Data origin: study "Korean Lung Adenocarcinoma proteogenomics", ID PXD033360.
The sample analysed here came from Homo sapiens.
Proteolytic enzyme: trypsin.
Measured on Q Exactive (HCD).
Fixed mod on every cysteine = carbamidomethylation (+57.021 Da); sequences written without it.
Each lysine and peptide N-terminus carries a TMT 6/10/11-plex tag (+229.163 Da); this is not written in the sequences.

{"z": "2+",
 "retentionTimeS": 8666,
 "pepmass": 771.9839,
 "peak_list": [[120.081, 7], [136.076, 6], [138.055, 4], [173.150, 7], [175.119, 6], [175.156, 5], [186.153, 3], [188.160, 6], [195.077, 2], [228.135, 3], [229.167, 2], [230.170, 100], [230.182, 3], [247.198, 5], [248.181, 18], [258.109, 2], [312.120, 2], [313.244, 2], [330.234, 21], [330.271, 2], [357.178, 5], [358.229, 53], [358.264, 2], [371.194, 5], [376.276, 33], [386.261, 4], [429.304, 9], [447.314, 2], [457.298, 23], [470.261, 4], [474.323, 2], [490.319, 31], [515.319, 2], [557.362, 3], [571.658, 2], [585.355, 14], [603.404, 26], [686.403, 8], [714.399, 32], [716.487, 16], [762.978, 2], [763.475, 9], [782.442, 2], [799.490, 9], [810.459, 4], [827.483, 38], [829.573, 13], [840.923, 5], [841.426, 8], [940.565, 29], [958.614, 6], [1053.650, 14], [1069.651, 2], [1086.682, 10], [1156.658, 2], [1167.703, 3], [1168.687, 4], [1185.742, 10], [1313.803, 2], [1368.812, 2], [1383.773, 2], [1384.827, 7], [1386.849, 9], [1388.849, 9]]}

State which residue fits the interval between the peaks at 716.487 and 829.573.
Difference 113.086, in line with leucine or isoleucine (L/I) (residue mass 113.084).

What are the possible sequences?
QVQELIINK
ID confidence: confident, 99%

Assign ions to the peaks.
| m/z | ion |
|---|---|
| 376.276 | y1 |
| 490.319 | y2 |
| 603.404 | y3 |
| 716.487 | y4 |
| 829.573 | y5 |
| 958.614 | y6 |
| 1086.682 | y7 |
| 1185.742 | y8 |
| 358.229 | b1 |
| 457.298 | b2 |
| 585.355 | b3 |
| 714.399 | b4 |
| 827.483 | b5 |
| 940.565 | b6 |
| 1053.650 | b7 |
| 1167.703 | b8 |
| 358.264 | y1-H2O |
| 1069.651 | y7-NH3 |
| 810.459 | b5-NH3 |
| 330.234 | a1 |
| 429.304 | a2 |
| 557.362 | a3 |
| 686.403 | a4 |
| 799.490 | a5 |
| 762.978 | precursor-H2O 2+ |
| 763.475 | precursor-NH3 2+ |
| 228.135 | internal-VQ |
| 258.109 | internal-QE |
| 357.178 | internal-VQE |
| 371.194 | internal-QEL |
| 470.261 | internal-VQEL |
| 230.170 | intact tag |

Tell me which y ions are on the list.
y1, y2, y3, y4, y5, y6, y7 and y8.